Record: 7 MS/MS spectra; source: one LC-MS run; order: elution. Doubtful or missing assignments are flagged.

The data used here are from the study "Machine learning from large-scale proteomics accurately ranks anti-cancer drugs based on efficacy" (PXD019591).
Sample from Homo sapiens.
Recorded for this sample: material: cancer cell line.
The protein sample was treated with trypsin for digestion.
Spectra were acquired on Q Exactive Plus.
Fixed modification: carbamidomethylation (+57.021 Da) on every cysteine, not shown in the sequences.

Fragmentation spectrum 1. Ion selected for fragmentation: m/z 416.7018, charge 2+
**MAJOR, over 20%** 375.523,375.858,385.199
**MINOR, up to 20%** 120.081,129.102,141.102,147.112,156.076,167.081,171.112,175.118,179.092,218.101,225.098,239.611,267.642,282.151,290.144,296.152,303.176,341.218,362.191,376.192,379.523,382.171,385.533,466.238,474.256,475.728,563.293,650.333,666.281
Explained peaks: nothing assigned
Call: no confident match

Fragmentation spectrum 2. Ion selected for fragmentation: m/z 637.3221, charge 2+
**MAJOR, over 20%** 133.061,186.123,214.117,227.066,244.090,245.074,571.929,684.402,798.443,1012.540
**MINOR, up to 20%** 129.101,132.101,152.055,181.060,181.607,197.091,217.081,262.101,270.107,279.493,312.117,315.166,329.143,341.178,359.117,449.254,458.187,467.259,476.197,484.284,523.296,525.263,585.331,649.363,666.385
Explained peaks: nothing assigned
Call: no confident match

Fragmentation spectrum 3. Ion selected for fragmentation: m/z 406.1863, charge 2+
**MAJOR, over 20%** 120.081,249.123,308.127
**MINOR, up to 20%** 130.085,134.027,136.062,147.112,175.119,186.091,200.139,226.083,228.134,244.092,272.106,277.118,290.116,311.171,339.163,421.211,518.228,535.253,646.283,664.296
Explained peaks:
147.112,y1 +K
664.296,y6
518.228,b5
130.085,y1-NH3
277.118,y2-NH3
646.283,y6-H2O
120.081,Imm-F
Call: FSDAPM[+15.9949]K (prob. 45%)

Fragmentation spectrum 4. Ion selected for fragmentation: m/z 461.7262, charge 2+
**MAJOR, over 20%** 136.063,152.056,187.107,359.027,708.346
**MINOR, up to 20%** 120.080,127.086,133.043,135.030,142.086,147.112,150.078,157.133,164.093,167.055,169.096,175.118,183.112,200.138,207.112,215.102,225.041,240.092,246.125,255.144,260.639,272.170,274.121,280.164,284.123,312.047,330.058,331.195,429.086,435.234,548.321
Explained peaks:
175.118,y1 +R
272.170,y2 +P
435.234,y3 +Y
548.321,y4 +L
708.346,y5 +C
215.102,b2 +DV
255.144,y2-NH3
187.107,a2
133.043,Imm-C(cam)
Call: DVCLYPR (prob. 90%)
Monoisotopic mass: 921.4378 Da; Cleavages seen: 5 of 6; Source protein: Asparagine--tRNA ligase, cytoplasmic (NARS1, O43776)

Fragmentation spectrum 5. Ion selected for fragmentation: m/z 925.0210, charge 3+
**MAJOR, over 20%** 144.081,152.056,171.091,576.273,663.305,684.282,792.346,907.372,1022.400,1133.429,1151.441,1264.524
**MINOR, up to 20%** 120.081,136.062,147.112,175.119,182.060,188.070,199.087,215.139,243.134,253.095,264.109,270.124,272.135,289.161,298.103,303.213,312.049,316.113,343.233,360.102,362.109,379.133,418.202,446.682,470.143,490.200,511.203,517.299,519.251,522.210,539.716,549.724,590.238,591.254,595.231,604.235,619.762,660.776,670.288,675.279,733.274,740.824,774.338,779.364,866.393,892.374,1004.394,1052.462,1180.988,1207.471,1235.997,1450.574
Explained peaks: nothing assigned
Call: unidentified

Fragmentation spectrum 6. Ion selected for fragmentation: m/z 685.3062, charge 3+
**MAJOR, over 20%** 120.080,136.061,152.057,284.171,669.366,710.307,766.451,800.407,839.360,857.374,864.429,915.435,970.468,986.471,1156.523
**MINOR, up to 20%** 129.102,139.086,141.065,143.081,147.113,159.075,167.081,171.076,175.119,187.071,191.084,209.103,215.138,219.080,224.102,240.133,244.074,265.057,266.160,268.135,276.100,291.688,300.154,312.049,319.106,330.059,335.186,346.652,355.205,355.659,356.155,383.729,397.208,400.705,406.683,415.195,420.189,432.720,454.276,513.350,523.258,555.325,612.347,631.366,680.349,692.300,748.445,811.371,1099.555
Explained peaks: nothing assigned
Call: no peptide assigned

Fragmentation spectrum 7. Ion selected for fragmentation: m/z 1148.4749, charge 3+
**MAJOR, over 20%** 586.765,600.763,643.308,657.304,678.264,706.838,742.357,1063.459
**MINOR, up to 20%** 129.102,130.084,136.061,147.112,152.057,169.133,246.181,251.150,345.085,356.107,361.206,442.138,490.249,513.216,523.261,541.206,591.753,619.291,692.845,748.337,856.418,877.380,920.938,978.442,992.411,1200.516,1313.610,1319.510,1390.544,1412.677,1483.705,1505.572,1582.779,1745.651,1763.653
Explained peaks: nothing assigned
Call: unknown